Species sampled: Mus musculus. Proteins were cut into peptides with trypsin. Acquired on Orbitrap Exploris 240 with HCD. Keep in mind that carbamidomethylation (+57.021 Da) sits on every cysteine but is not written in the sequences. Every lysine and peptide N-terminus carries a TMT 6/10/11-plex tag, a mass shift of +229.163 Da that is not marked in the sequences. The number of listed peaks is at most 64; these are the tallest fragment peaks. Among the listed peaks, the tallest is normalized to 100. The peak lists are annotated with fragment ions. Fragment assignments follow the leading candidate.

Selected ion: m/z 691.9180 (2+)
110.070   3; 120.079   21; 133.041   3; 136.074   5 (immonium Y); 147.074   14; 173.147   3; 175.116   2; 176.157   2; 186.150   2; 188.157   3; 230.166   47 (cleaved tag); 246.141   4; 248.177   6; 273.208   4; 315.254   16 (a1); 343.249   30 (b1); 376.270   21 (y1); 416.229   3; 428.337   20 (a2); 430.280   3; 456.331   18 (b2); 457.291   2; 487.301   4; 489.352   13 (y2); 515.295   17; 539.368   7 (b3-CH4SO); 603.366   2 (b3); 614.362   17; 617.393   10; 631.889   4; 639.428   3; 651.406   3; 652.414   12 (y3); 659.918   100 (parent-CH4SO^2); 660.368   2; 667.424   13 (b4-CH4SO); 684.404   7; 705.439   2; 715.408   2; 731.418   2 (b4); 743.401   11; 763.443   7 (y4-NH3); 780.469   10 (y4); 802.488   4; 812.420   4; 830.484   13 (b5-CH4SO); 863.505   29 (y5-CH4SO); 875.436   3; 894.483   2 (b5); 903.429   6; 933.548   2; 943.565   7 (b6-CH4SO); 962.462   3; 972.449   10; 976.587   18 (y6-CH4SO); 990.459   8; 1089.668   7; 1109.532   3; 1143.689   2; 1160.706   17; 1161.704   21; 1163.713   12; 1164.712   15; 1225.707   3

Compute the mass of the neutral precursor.
From (m/z − 1.00728) × 2 we get 1381.821 Da.

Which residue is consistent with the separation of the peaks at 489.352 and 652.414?
Between the peaks lies a gap of 163.062, matching tyrosine (Y), for which the residue mass is 163.063.

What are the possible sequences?
LIM(ox)QYLK
How sure: high, 99%

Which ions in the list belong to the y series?
y1, y2, y3 and y4.